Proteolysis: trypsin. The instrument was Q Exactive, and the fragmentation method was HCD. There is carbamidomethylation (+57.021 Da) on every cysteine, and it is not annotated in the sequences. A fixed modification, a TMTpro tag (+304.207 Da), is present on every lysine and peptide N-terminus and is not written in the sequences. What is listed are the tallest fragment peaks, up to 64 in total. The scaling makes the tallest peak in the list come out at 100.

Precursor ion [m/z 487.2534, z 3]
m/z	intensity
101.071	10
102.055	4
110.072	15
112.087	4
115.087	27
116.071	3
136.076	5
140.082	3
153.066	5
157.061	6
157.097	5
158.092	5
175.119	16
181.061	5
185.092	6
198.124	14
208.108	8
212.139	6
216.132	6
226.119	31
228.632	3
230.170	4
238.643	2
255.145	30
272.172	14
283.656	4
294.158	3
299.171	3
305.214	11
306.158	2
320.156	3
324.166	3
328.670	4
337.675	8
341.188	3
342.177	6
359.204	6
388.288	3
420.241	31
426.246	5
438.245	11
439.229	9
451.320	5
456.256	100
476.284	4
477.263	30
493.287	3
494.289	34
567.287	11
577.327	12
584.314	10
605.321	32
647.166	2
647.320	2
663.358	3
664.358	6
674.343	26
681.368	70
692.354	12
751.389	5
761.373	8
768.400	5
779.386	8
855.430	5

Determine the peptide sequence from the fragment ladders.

A neutral mass of 1458.738 Da follows from the precursor at m/z 487.2534 with charge 3+.

y ions, from the C-terminus, starting at water plus a proton (19.018):
y1 175.119: +156.101 = R
y2 272.172: +97.053 = P
y3 359.204: +87.032 = S
y4 456.256: +97.052 = P
y5 584.314: +128.058 = Q
y6 681.368: +97.054 = P
y7 768.400: +87.032 = S
y8 855.430: +87.030 = S
From the last y ion up to MH+: 604.32 = a gap (could be H + Y, or N + W, after taking off the terminal +304.21, in either order)

b series read N-terminus first; origin at a proton (1.007):
b1 420.241: +419.234 = D with the terminal +304.21
b2 477.263: +57.022 = G
b3 605.321: +128.058 = Q
b4 692.354: +87.033 = S
b5 779.386: +87.032 = S

For the matched peptide, DGQSSPQPSPR, the calculated mass is 1458.739 Da.

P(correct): 99%
Fragment ions:
ion	m/z
imm(Q)	101.07
imm(R-NH3)	112.09
internal SP-CO	157.10
y1-NH3	158.09
y1	175.12
internal SP	185.09
internal PQ-CO	198.12
internal PQ	226.12
y4++	228.63
y2-NH3	255.15
y2	272.17
y5-H2O++	283.66
whole tag	305.21
y6++	341.19
y3-NH3	342.18
y3	359.20
b1	420.24
y4-H2O	438.25
y4-NH3	439.23
y4	456.26
b2	477.26
y5-NH3	567.29
a3	577.33
y5	584.31
b3	605.32
y6-H2O	663.36
a4	664.36
b4-H2O	674.34
y6	681.37
b4	692.35
a5	751.39
b5-H2O	761.37
y7	768.40
b5	779.39
y8	855.43